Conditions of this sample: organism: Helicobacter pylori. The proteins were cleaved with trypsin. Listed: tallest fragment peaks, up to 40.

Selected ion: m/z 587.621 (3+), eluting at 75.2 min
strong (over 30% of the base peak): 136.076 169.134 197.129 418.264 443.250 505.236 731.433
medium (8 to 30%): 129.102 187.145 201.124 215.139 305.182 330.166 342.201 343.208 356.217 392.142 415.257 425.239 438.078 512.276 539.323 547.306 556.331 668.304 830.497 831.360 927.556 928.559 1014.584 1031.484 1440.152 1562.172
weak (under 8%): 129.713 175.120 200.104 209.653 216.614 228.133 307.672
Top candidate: AQLFDEIIYYGDSAR
Confidence: 45%
Alternative assignments: AQIFDEIIYYGDSAR (45%)
The sequence fits with Ile and with Leu.
Measured neutral mass: 1759.841 Da
Interpreted peaks, assuming the first:
175.120 → y1 +R
505.236 → y5
668.304 → y6 +Y
831.360 → y7 +Y
200.104 → b2 +AQ
356.217 → int EII
136.076 → Y immonium